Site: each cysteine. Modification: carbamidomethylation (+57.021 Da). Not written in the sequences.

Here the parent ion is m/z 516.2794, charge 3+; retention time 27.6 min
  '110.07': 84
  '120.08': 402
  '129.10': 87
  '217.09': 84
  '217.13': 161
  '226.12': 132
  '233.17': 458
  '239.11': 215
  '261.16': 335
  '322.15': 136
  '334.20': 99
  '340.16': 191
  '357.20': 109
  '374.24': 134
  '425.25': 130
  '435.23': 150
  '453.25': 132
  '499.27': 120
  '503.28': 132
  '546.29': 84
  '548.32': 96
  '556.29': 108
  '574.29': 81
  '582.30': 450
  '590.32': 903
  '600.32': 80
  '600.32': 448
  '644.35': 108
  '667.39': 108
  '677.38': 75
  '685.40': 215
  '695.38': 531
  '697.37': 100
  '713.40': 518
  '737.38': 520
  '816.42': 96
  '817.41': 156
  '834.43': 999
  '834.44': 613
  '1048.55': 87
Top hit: FITHTIPFSEINK
How sure: high, 99%
PTMs: none
Elemental formula: C73H111N17O20
Calculated mass: 1545.8191 Da
Bond coverage: 8 of 12
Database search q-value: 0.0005
Protein match: Alcohol dehydrogenase 1 (LOC101488883, A0A1S2YBZ6)
Labelled peaks: {"374.24": "y(3)", "503.28": "y(4)", "590.32": "y(5)", "737.38": "y(6)", "834.43": "y(7)", "1048.55": "y(9)", "261.16": "b(2)", "499.27": "b(4)", "600.32": "b(5)", "713.40": "b(6)", "357.20": "b(6)^2+", "129.10": "y(1)-H2O", "816.42": "y(7)-H2O", "817.41": "y(7)-NH3", "582.30": "b(5)-H2O", "695.38": "b(6)-H2O", "233.17": "a(2)", "685.40": "a(6)", "239.11": "internal TH", "322.15": "internal THT-H2O", "340.16": "internal THT", "453.25": "internal ITHT", "110.07": "immonium H", "120.08": "immonium F"}

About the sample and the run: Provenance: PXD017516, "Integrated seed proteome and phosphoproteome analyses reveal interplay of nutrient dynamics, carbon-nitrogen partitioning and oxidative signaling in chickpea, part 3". The biological material was derived from Cicer arietinum. Experimental condition: material: seed; extract: TiO2 phosphopeptide enrichment. Proteins were digested with trypsin. Tandem mass spectra were obtained on TripleTOF 6600.